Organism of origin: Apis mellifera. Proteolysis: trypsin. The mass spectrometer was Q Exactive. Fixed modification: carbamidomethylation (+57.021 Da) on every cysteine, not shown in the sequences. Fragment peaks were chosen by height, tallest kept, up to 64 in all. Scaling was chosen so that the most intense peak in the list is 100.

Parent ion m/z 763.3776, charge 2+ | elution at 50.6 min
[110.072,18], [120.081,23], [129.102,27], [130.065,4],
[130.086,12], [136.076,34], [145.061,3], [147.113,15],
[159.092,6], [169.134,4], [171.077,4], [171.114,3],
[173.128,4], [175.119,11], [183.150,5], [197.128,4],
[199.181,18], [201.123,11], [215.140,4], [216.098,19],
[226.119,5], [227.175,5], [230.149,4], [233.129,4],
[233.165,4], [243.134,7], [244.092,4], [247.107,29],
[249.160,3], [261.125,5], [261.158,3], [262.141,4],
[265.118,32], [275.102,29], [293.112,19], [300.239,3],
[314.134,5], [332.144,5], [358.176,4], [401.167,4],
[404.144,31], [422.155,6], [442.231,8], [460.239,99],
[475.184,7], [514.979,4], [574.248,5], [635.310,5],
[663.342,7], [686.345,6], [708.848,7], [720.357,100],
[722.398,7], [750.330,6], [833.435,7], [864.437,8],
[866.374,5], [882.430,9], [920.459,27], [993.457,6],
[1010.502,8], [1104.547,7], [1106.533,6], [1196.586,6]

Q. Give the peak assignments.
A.
147.113: y1 +K
262.141: y2 +D
460.239: y4 +PT
720.357: y6 +PY
833.435: y7 +I
920.459: y8 +S
293.112: b2 +EY
422.155: b3 +E
129.102: y1-H2O
130.086: y1-NH3
442.231: y4-H2O
275.102: b2-H2O
404.144: b3-H2O
475.184: b4-H2O
265.118: a2
173.128: IS-CO internal
201.123: IS internal
233.129: PY-CO internal
261.125: PY internal
314.134: PTD internal
358.176: PYP internal
574.248: PYPTD internal
136.076: immonium Y

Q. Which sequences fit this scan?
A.
  EYEAISIPYPTDK (confidence 99%)

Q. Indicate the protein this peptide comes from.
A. ATP synthase subunit d, mitochondrial (LOC410557, A0A7M7GTN2), residues 71 to 83.

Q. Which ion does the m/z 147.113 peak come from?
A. Peak m/z 147.113 -> y1: the last residue (K), charge 1+.

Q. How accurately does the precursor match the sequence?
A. With a calculated m/z of 763.3747, the error comes to +3.8 ppm.

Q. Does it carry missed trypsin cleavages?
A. Missed cleavages: none.